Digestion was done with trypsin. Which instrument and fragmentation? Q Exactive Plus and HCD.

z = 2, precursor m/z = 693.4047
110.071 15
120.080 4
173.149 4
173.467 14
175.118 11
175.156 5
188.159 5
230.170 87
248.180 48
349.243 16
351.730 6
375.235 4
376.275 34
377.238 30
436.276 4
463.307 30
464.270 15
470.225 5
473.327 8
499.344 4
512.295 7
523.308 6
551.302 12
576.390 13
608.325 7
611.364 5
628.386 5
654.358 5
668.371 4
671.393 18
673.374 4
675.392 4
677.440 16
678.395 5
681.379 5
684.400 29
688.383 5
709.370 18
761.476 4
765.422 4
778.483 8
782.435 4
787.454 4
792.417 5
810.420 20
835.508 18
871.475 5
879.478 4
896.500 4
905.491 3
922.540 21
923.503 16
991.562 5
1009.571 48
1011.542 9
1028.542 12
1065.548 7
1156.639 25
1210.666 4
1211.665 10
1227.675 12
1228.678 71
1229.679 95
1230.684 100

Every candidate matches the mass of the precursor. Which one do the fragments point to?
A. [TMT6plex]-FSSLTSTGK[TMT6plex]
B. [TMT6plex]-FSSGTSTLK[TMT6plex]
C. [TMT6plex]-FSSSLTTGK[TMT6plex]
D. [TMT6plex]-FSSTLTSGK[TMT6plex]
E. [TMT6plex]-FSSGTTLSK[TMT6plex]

E, that is, [TMT6plex]-FSSGTTLSK[TMT6plex]. Matched b and y ions: 8 for A, 11 for B, 7 for C, 8 for D and 15 for E.

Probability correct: 0.99
Peaks accounted for: 120.080 = imm F, 230.170 = whole tag, 349.243 = a1, 376.275 = y1, 377.238 = b1, 436.276 = a2, 463.307 = y2, 464.270 = b2, 523.308 = a3, 551.302 = b3, 576.390 = y3, 608.325 = b4, 677.440 = y4, 681.379 = a5, 684.400 = prec-H2O++, 709.370 = b5, 778.483 = y5, 810.420 = b6, 835.508 = y6, 905.491 = b7-H2O, 922.540 = y7, 923.503 = b7, 991.562 = y8-H2O, 1009.571 = y8